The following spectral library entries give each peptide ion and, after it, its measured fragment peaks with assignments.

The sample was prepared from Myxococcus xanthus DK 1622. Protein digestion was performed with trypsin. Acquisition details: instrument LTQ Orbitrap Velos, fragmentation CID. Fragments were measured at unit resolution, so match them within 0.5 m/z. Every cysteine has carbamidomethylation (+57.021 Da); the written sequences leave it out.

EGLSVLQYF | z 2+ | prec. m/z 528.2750
    166.12 145 y(1)
    185.15 135
    229.02 97
    312.44 77
    317.26 89
    329.16 982 y(2)
    342.29 124
    357.96 81
    369.24 83 b(4)-H2O
    387.11 91 b(4)
    397.08 110
    399.09 124
    411.38 89
    413.16 131
    414.10 83
    415.15 297
    426.40 99
    428.06 82
    429.10 87
    431.24 136
    439.16 142
    440.14 223
    445.48 90
    450.45 85
    456.18 83
    457.18 518 y(3)
    468.23 426 b(5)-H2O
    474.44 165
    477.54 83
    482.18 144
    483.13 76
    484.22 145
    485.39 92
    486.39 528 b(5)
    489.32 113
    492.37 118
    493.35 182
    498.43 84
    500.20 471
    501.18 103
    504.40 90
    505.27 94
    510.24 748
    511.26 355
    512.97 143
    514.20 107
    516.49 89
    518.20 107
    519.19 281 prec-H2O++
    520.02 79
    553.24 89 y(4)-NH3
    568.25 117
    570.28 1000 y(4)
    581.41 177 b(6)-H2O
    599.10 109
    599.72 331
    669.49 115 y(5)
    672.80 79
    709.29 126
    727.40 912 b(7)
    828.61 75
    872.46 105 b(8)-H2O
    890.48 654 b(8)
    891.62 173 b(8) isotope
How sure: high, 99%

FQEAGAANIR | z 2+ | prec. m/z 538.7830
    251.18 55
    259.27 76 b(2)-NH3
    276.11 263 b(2)
    282.06 73
    283.07 62
    284.21 70
    371.14 88
    372.22 54
    402.19 65 y(3)
    405.15 122 b(3)
    409.25 52
    424.27 63
    425.19 63
    432.38 141
    446.52 80
    459.29 81 b(4)-NH3
    465.46 61
    472.44 91
    473.32 122 y(4)
    474.31 74
    476.22 116 b(4)
    481.29 53
    482.13 62
    486.63 112
    493.19 75
    494.32 70
    495.19 100
    496.27 74
    503.37 58
    506.16 261
    508.07 53
    509.51 65
    511.31 68
    515.25 54 b(5)-H2O
    517.04 204
    517.81 90
    519.89 77
    520.61 179
    521.31 434
    522.15 382
    523.96 58
    529.26 222
    530.06 1000 prec-H2O++
    530.99 103
    574.31 80
    601.36 229 y(6)
    602.35 60 y(6) isotope
    657.40 77 b(7)-H2O
    658.42 89
    672.42 177 y(7)
    673.44 87 y(7) isotope
    674.45 52
    675.58 52
    691.45 51
    705.40 125
    706.38 120
    707.55 56
    801.48 540 y(8)
    802.43 207 y(8) isotope
    803.60 60
    807.42 75
    827.50 61
    863.54 81
    864.49 79
How sure: high, 99%